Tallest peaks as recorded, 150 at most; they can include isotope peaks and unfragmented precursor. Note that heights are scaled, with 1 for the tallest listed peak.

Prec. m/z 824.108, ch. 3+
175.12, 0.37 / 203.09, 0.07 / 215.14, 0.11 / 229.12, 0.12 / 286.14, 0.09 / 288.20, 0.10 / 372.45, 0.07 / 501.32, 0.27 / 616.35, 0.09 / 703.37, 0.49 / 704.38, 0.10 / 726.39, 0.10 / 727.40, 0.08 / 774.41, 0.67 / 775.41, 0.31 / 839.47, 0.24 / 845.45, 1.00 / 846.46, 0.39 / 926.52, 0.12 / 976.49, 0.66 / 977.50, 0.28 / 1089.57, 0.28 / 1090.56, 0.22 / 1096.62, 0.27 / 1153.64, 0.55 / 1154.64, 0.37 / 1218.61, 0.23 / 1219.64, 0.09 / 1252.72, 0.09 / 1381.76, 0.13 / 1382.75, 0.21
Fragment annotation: 175.12 [y1 +R] | 288.20 [y2 +L] | 501.32 [y4 +NV] | 616.35 [y5 +D] | 703.37 [y6 +S] | 774.41 [y7 +A] | 845.45 [y8 +A] | 976.49 [y9 +M] | 1089.57 [y10 +I] | 1218.61 [y11 +E] | 726.39 [b7] | 839.47 [b8 +L] | 926.52 [b9 +S] | 1096.62 [b11 +GL] | 1153.64 [b12 +G] | 1252.72 [b13 +V] | 1381.76 [b14 +E] | 203.09 [int(MA)] | 229.12 [int(VE)] | 286.14 [int(GVE)] | 704.38 [y6 13C] | 727.40 [b7 13C] | 775.41 [y7 13C] | 977.50 [y9 13C] | 1154.64 [b12 13C]
Possible identities:
* AGLLHAYLSGLGVEIMAASDNVLR, probability 99%
PTMs: none
Monoisotopic mass: 2469.3050 Da
Intensity explained: 87%
Stretches of unproven order: A1-Y7, G10-L11, N21-V22

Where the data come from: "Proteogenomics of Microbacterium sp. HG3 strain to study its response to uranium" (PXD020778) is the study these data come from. Organism: Microbacterium sp. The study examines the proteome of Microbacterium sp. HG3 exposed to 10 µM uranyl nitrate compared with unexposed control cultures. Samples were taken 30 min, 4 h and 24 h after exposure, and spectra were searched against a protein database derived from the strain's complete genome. Conditions of this sample: strain: HG3. Proteolysis was carried out with trypsin. Spectra were acquired on Q Exactive HF.